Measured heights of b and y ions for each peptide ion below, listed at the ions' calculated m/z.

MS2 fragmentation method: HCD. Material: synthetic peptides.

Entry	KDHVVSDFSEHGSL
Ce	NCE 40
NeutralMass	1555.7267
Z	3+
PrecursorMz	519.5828
m/z,int,annotation
110.071,1.00,imm(H)
132.102,0.35,y1
191.098,0.03,b3^2
207.111,0.01,y4^2
219.134,0.24,y2
240.632,0.06,b4^2
244.129,0.08,b2
290.166,0.04,b5^2
333.682,0.04,b6^2
381.188,0.60,b3
413.214,0.37,y4
480.257,0.47,b4
508.246,0.01,b9^2
579.325,0.06,b5
629.289,0.15,y6
641.297,0.02,b11^2
666.357,0.02,b6
776.357,0.07,y7
781.384,0.05,b7
891.384,0.02,y8
978.416,0.06,y9
END

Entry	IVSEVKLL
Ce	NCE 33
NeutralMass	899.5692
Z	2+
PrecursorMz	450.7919
m/z,int,annotation
132.102,0.11,y1
213.160,0.89,b2
245.186,0.12,y2
300.192,0.06,b3
373.281,1.00,y3
385.245,0.03,b7^2
429.234,0.11,b4
472.349,0.42,y4
528.303,0.03,b5
601.392,0.08,y5
656.398,0.30,b6
688.424,0.95,y6
769.482,0.09,b7
787.492,0.19,y7
END

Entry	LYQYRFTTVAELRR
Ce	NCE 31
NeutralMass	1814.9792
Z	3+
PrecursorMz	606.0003
m/z,int,annotation
175.119,1.00,y1
222.656,0.86,y3^2
277.155,0.29,b2
322.696,0.14,y5^2
372.230,0.14,y6^2
405.213,0.07,b3
422.754,0.14,y7^2
444.304,0.14,y3
473.277,0.07,y8^2
546.812,0.21,y9^2
573.347,0.21,y4
644.384,0.43,y5
706.394,0.21,y11^2
770.423,0.50,y12^2
821.441,0.64,b13^2
851.955,0.21,y13^2
1073.542,0.14,b8
1372.690,0.14,b11
END

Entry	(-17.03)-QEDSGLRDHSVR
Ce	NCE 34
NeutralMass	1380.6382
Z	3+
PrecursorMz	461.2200
m/z,int,annotation
175.119,0.31,y1
241.082,0.39,b2
249.643,0.09,y4^2
274.187,0.08,y2
307.156,0.03,y5^2
356.109,0.13,b3
361.219,0.40,y3
385.207,0.18,y6^2
441.749,0.17,y7^2
443.141,0.02,b4
470.260,0.89,y8^2
498.278,0.30,y4
511.220,0.02,b9^2
513.776,1.00,y9^2
571.289,0.87,y10^2
613.305,0.12,y5
635.810,0.04,y11^2
769.348,0.01,b7
884.374,0.08,b8
END

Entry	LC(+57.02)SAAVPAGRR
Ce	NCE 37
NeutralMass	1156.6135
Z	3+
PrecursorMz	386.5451
m/z,int,annotation
175.119,0.81,y1
274.122,0.07,b2
278.669,1.00,y5^2
328.204,0.17,y6^2
331.220,0.02,y2
363.722,0.10,y7^2
388.242,0.05,y3
399.241,0.19,y8^2
442.757,0.24,y9^2
459.279,0.09,y4
522.772,0.14,y10^2
556.331,0.75,y5
655.400,0.06,y6
726.437,0.05,y7
797.474,0.02,y8
END

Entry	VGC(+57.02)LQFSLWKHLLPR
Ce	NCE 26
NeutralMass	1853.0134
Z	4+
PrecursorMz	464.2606
m/z,int,annotation
157.097,0.14,b2
175.119,0.03,y1
272.172,0.18,y2
317.128,0.14,b3
318.203,0.04,y5^2
382.250,0.07,y6^2
385.256,0.16,y3
430.212,0.12,b4
475.290,0.22,y7^2
498.340,0.17,y4
513.305,0.13,y12^3
531.832,0.23,y8^2
558.270,0.12,b5
566.648,0.28,y13^3
575.348,0.57,y9^2
585.656,1.00,y14^3
635.399,0.26,y5
648.882,0.96,y10^2
712.912,0.43,y11^2
769.454,0.47,y12^2
END

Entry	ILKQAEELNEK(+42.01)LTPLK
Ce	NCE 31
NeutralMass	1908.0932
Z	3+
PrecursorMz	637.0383
m/z,int,annotation
147.113,0.29,y1
227.175,0.14,b2
260.197,0.11,y2
357.250,1.00,y3
371.247,0.02,y6^2
406.729,0.03,b7^2
458.297,0.43,y4
483.329,0.08,b4
492.790,0.02,y8^2
554.366,0.07,b5
571.381,0.33,y5
669.867,0.02,b11^2
683.409,0.10,b6
741.487,0.27,y6
812.451,0.30,b7
841.970,0.13,y14^2
870.529,0.25,y7
925.535,0.09,b8
984.572,0.25,y8
1039.578,0.03,b9
1097.656,0.02,y9
1168.621,0.16,b10
END

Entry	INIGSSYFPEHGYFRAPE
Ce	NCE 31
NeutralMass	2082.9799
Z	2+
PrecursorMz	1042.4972
m/z,int,annotation
148.060,0.02,y1
228.134,0.75,b2
245.113,0.13,y2
316.150,0.03,y3
341.218,0.08,b3
398.240,0.06,b4
472.251,0.08,y4
485.272,0.03,b5
572.304,0.33,b6
601.783,0.17,y10^2
619.320,0.13,y5
675.317,0.12,y11^2
733.341,0.01,b13^2
735.367,0.05,b7
756.849,0.03,y12^2
782.383,0.08,y6
800.365,0.06,y13^2
839.405,0.37,y7
843.881,0.04,y14^2
872.392,0.11,y15^2
882.436,0.05,b8
884.926,0.05,b15^2
920.444,0.08,b16^2
928.934,0.16,y16^2
976.464,0.25,y8
985.955,0.07,y17^2
1105.506,0.06,y9
1202.559,1.00,y10
1245.590,0.04,b11
1349.627,0.26,y11
1465.675,0.01,b13
1512.691,0.07,y12
1599.723,0.07,y13
1686.755,0.04,y14
1743.776,0.09,y15
1856.860,0.01,y16
END

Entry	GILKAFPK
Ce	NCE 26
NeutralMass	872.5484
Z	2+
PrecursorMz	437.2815
m/z,int,annotation
147.113,0.14,y1
171.113,0.31,b2
244.166,0.51,y2
284.197,0.07,b3
295.687,0.04,y5^2
352.229,0.68,y6^2
391.234,0.16,y3
408.771,0.09,y7^2
412.292,0.03,b4
462.271,0.36,y4
483.329,0.12,b5
590.366,0.64,y5
630.397,0.50,b6
703.450,1.00,y6
727.450,0.07,b7
END

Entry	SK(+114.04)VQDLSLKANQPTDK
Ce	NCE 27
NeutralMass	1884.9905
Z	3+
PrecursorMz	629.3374
m/z,int,annotation
147.113,0.05,y1
262.140,0.03,y2
330.177,0.17,b2
363.187,0.01,y3
429.246,0.13,b3
451.241,0.05,y8^2
460.240,0.12,y4
507.783,0.03,y9^2
551.299,0.06,y10^2
557.304,0.03,b4
588.299,0.02,y5
592.835,0.01,b10^2
607.841,0.24,y11^2
649.857,0.01,b11^2
665.354,0.11,y12^2
672.331,0.08,b5
702.342,0.06,y6
713.886,0.03,b12^2
729.383,0.32,y13^2
773.379,0.19,y7
778.918,1.00,y14^2
785.415,0.03,b6
812.936,0.01,b14^2
870.450,0.03,b15^2
872.447,0.03,b7
899.987,0.01,y15^2
901.474,0.08,y8
985.531,0.04,b8
1014.558,0.03,y9
1101.590,0.03,y10
1329.701,0.02,y12
END

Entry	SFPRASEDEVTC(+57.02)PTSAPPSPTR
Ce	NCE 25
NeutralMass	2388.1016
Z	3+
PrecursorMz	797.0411
m/z,int,annotation
175.119,0.05,y1
235.108,0.05,b2
327.682,0.35,y6^2
373.219,0.04,y3
505.767,0.25,y10^2
510.225,0.06,b9^2
557.304,0.08,y5
559.759,0.07,b10^2
585.782,0.11,y11^2
610.283,0.09,b11^2
654.357,1.00,y6
690.298,0.07,b12^2
725.394,0.17,y7
775.373,0.04,b7
789.349,0.04,b14^2
812.426,0.17,y8
890.400,0.05,b8
913.474,0.08,y9
1010.527,0.79,y10
1019.443,0.19,b9
1078.008,0.03,y20^2
1118.511,0.23,b10
1170.557,0.07,y11
1219.559,0.17,b11
1271.605,0.09,y12
1379.590,0.28,b12
1735.759,0.05,b16
END

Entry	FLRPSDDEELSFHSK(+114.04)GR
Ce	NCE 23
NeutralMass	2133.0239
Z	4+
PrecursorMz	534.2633
m/z,int,annotation
209.134,0.02,b3^2
261.160,0.13,b2
349.189,0.04,y8^3
349.688,0.06,y5^2
358.690,0.08,b6^2
392.204,0.03,y9^3
416.203,0.20,b7^2
417.261,0.12,b3
423.222,0.12,y6^2
466.738,0.62,y7^2
473.560,0.08,y11^3
480.725,0.36,b8^2
523.281,1.00,y8^2
545.246,0.36,b9^2
561.310,0.07,y4
573.264,0.10,y14^3
587.802,0.88,y9^2
601.346,0.04,b5
601.788,0.06,b10^2
625.298,0.91,y15^3
652.323,0.27,y10^2
662.992,0.52,y16^3
698.369,0.03,y5
709.837,0.20,y11^2
716.373,0.14,b6
767.350,0.05,y12^2
810.866,0.02,y13^2
831.400,0.24,b7
960.442,0.19,b8
1089.485,0.13,b9
END

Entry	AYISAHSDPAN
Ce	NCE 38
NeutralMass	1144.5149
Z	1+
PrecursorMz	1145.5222
m/z,int,annotation
133.061,0.04,y1
204.098,0.06,y2
235.108,1.00,b2
301.151,0.43,y3
348.192,0.28,b3
416.178,0.10,y4
435.224,0.22,b4
640.269,0.16,y6
643.320,0.20,b6
730.352,0.10,b7
845.379,0.23,b8
END

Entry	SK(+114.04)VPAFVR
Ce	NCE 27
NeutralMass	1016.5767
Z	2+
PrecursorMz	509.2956
m/z,int,annotation
175.119,0.04,y1
274.187,0.01,y2
330.177,0.17,b2
421.256,0.02,y3
429.246,0.35,b3
465.780,0.02,y7^2
492.293,0.02,y4
589.346,1.00,y5
688.414,0.46,y6
843.472,0.01,b7
END